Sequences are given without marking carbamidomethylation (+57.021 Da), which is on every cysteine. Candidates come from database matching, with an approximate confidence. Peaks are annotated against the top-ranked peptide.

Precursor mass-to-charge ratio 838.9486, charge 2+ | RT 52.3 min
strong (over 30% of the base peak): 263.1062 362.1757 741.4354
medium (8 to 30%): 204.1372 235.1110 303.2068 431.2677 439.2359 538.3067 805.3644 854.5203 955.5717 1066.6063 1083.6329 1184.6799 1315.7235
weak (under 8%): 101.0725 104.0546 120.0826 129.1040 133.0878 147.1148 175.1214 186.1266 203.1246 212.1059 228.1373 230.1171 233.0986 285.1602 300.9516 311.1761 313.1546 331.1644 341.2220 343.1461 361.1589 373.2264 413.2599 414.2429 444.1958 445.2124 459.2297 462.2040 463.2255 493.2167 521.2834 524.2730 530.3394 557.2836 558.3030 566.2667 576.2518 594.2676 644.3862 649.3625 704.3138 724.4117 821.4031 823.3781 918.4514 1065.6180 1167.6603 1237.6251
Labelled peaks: immonium Q 101.07; immonium M 104.05; immonium F 120.08; y1-18 129.10; y1 147.11; y2-18 186.13; y2 204.14; int PN 212.11; int VQ 228.14; int TQ 230.12; int MT 233.10; a2 235.11; b2 263.11; int QVG 285.16; y3 303.21; int PNV 311.18; int TQT-18 313.15; int TQT 331.16; int MTQ-18 343.15; int MTQ 361.16; b3 362.18; y4-18 413.26; y4-17 414.24; y4 431.27; int PNVQ 439.24; b4 493.22; y5 530.34; int PNVQV 538.31; b5-18 576.25; b5 594.27; y6 644.39; y12-18^2+ 649.36; b6-18 704.31; y7-17 724.41; y7 741.44; b7-18 805.36; b7 823.38; y8 854.52; b8-18 918.45; y9 955.57; y10-18 1065.62; y10-17 1066.61; y10 1083.63; y11-17 1167.66; y11 1184.68; y12 1315.72
Possible peptides: {"DFVMTQTIPNVQVGK": "99%"}
Molecular formula: C74H121N19O23S
Monoisotopic mass: 1675.8603 Da
Error: +13.3 ppm
Bond coverage: 13 of 14
Order not shown by the fragments: D1-F2

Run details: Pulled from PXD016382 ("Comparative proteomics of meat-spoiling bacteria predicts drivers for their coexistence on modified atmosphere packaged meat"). Sample conditions: material: bacterial cells; medium: meat simulation medium; time: exponential growth phase. Digestion was done with trypsin. The peptide ions were fragmented by HCD; the mass spectrometer was Q Exactive HF-X.